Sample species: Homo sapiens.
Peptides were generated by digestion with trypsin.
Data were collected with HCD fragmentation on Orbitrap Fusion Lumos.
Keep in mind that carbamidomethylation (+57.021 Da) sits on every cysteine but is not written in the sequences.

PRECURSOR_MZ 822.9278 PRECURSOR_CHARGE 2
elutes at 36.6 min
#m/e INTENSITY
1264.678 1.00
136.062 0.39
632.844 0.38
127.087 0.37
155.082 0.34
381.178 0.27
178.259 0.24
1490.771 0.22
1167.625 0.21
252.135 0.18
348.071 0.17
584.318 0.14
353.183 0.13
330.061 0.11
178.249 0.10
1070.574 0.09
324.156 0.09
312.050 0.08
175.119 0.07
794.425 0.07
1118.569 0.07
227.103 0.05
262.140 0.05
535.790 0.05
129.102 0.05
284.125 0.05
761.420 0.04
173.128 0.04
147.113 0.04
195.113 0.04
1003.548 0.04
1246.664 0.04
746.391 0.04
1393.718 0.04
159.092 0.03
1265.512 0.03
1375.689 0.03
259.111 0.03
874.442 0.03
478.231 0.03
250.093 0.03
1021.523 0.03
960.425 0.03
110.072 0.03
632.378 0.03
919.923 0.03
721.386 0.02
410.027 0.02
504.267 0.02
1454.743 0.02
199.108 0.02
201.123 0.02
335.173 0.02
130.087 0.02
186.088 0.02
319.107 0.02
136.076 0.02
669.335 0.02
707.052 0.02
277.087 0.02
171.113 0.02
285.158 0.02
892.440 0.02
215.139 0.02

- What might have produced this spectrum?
  GPPEPPPVQLELEDK
ID confidence: high, 99%

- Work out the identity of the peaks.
  y11 at 1264.68; y11(2+) at 632.84; a2 at 127.09; b2 at 155.08; b4 at 381.18; y13 at 1490.77; y10 at 1167.63; b3 at 252.14; y10(2+) at 584.32; a4 at 353.18; y9 at 1070.57; internal-PPE at 324.16; y14(2+) at 794.43; internal-PE at 227.10; y2 at 262.14; y9(2+) at 535.79; y1-H2O at 129.10; y1 at 147.11; internal-PP at 195.11; y11-H2O at 1246.66; y6 at 746.39; y12 at 1393.72; b5 at 478.23; internal-PPPVQL at 632.38; y4 at 504.27; internal-PE-CO at 199.11; y1-NH3 at 130.09

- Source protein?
  Probable ATP-dependent RNA helicase DHX37 (DHX37, Q8IY37), residues 23 to 37.